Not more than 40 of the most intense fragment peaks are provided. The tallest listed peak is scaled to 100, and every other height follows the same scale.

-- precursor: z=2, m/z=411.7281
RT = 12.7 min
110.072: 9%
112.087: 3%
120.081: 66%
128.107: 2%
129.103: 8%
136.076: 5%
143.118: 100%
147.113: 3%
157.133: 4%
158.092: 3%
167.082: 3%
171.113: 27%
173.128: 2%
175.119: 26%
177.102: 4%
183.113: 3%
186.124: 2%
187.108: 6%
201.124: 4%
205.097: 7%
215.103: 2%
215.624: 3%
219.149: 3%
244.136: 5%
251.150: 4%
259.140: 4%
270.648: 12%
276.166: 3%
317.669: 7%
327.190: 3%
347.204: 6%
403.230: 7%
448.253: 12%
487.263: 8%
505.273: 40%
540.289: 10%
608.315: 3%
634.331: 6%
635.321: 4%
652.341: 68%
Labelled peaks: y1 +R (175.12) | y2 +T (276.17) | y3 +A (347.20) | y4 +T (448.25) | y5 +G (505.27) | y6 +F (652.34) | b2 +AV (171.11) | y1-NH3 (158.09) | y2-NH3 (259.14) | y4-H2O++ (215.62) | y5-H2O (487.26) | y5-H2O++ (244.14) | y6-H2O (634.33) | y6-NH3 (635.32) | y6-H2O++ (317.67) | a2 (143.12) | internal FG-CO (177.10) | internal FG (205.10) | Imm-R-NH3 (112.09) | Imm-F (120.08)
Putative peptide: AVFGTATR
Match confidence: firm, 99%
Other possibilities: none
Modified residues: none
Molecular formula: C36H59N11O11
Calculated monoisotopic mass: 821.4396 Da
Intensity explained: 81%
Cleavages seen: 6 of 7
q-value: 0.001
Protein: Uncharacterized protein (CHLRE_06g261900v5, A8HXB8)
Protein positions: 123-130
Stretches of unproven order: A1-V2

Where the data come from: This sample is of Chlamydomonas reinhardtii origin. Conditions of this sample: strain: 21gr (CC-1690, mt+); genotype: wild type; material: cilia. Proteins were digested with trypsin. Instrument: Q Exactive HF; fragmentation: HCD.